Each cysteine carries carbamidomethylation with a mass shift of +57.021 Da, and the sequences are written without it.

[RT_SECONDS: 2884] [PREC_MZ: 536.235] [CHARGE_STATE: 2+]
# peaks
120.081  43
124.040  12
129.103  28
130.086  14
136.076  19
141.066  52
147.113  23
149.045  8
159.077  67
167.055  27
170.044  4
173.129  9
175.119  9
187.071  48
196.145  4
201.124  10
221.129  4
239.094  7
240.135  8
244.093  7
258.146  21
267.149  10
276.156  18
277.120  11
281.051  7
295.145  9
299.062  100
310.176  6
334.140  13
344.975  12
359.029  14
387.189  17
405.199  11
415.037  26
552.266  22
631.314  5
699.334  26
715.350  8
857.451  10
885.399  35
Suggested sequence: GEGEFFEEK, 99%
Matched intensity: 54%
Neutral mass: 1070.455 Da
Residues the ladder does not order: G1-E2
Labelled peaks: 120.08 imm F | 129.10 y1-H2O | 130.09 y1-NH3 | 147.11 y1 | 159.08 a2 | 187.07 b2 | 244.09 b3 | 258.15 y2-H2O | 267.15 internal-FF-CO | 276.16 y2 | 277.12 internal-EF | 295.15 internal-FF | 334.14 internal-GEF | 387.19 y3-H2O | 405.20 y3 | 552.27 y4 | 699.33 y5 | 885.40 y7

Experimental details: The sample was taken from Solanum lycopersicum. Proteomes of tomato Micro-Tom wild type and gh3 mutant stamens are compared. Stamens from 10 mm buds were sampled under normal conditions and after 5 days of heat stress. The design tests genotype and heat effects. Experimental condition: strain: Micro-Tom; material: stamens from 10 mm floral buds. Digestion protease: trypsin. Run on Q Exactive.